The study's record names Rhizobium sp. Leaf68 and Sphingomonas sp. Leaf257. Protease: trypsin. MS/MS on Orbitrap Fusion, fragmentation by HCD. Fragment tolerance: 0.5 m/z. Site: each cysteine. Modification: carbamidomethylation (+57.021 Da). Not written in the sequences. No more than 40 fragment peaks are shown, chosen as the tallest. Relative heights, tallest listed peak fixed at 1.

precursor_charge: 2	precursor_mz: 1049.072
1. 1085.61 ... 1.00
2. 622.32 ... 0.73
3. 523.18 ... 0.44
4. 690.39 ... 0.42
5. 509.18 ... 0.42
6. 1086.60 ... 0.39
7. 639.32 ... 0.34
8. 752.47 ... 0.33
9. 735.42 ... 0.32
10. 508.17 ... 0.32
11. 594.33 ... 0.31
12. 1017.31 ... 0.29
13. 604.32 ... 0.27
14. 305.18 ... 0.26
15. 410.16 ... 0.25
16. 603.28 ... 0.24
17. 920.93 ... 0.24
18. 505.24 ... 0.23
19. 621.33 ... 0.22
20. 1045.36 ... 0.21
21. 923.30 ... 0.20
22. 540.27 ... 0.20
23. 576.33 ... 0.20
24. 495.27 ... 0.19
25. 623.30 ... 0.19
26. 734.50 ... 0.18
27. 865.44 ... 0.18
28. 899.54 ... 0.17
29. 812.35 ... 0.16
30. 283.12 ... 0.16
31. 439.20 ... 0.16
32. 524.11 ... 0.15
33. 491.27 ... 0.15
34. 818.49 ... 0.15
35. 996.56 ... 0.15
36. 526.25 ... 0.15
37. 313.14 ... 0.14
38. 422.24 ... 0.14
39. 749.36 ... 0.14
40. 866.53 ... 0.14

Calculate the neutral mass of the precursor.
The expression (m/z − 1.00728) × 2 evaluates to 2096.129 Da.

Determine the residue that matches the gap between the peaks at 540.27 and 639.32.
Measured gap 99.05 versus residue mass 99.07: a match to valine (V).

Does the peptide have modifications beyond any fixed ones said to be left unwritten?
Yes: oxidation on M10.

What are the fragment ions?
305.18 y3 | 495.27 y10^2 | 523.18 b6-NH3 | 524.11 b6-NH3+i | 540.27 b6 | 603.28 y6 | 621.33 b7-H2O | 622.32 b7-NH3 | 623.30 b7-NH3+i | 639.32 b7 | 690.39 y7 | 734.50 b8-H2O | 735.42 b8-NH3 | 752.47 b8 | 818.49 y8 | 865.44 b9 | 1085.61 y11 | 1086.60 y11+i

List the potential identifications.
1) LSGPANVLIM(+15.99)PGLQSANISAK [fairly high]

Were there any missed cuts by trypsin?
No, none.

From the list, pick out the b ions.
b6, b7, b8 and b9.

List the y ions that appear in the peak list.
y3, y6, y7, y8, y10 and y11.

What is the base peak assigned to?
The peak at m/z 1085.61 is the ion y11, which here means the last 11 residues (PGLQSANISAK), charge 1+.